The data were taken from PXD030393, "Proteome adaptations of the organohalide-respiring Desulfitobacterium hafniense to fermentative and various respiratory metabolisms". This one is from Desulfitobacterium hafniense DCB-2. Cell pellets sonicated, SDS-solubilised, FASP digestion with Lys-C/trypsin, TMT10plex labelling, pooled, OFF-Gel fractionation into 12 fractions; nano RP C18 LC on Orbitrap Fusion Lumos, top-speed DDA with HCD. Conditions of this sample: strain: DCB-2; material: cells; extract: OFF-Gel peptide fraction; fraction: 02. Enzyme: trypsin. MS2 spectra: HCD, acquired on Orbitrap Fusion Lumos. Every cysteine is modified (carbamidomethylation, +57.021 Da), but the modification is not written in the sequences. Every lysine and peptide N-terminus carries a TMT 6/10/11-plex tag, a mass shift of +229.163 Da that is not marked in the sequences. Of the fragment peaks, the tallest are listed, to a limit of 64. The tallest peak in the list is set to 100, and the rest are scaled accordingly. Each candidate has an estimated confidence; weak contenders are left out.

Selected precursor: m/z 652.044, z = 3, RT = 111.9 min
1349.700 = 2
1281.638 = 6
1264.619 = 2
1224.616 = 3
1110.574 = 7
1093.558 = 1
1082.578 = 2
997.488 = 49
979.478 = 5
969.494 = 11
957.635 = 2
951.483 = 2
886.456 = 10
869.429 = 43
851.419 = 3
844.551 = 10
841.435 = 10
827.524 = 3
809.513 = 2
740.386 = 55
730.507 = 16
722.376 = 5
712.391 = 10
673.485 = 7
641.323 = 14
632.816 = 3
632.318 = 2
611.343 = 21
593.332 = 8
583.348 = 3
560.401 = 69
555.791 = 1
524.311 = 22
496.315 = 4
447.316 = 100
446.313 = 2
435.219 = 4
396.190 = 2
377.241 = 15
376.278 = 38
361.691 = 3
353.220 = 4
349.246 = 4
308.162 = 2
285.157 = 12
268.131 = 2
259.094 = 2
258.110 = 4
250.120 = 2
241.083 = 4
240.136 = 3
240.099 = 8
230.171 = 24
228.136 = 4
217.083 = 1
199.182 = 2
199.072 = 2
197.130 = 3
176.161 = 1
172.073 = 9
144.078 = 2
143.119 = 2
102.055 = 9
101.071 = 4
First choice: FFSEEQLNGLIAK
Confidence: very strong, 99%
Mods: only the fixed ones
Formula: C85[13C]8H146N18[15N]2O25
Backbone bonds with an ion: 12 of 12
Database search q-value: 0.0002
Protein match: Aspartate--tRNA(Asp/Asn) ligase (aspS, B8FQR6)
Residues: 371-383
Measured neutral mass: 1953.110 Da
Order taken from the database: none
Assignments: 101.071: Q immonium, 102.055: E immonium, 144.078: int. NG-CO, 172.073: int. NG, 199.072: int. SE-H2O, 217.083: int. SE, 228.136: int. LN, 230.171: tag ion, 240.099: int. EQ-H2O, 241.083: int. EE-H2O, 258.110: int. EQ, 259.094: int. EE, 285.157: int. LNG, 349.246: a1, 376.278: y1, 377.241: b1, 447.316: y2, 496.315: a2, 524.311: b2, 560.401: y3, 583.348: a3, 593.332: b3-H2O, 611.343: b3, 673.485: y4, 712.391: a4, 722.376: b4-H2O, 730.507: y5, 740.386: b4, 827.524: y6-NH3, 841.435: a5, 844.551: y6, 851.419: b5-H2O, 869.429: b5, 957.635: y7, 969.494: a6, 979.478: b6-H2O, 997.488: b6, 1082.578: a7, 1110.574: b7, 1224.616: b8, 1264.619: b9-NH3, 1281.638: b9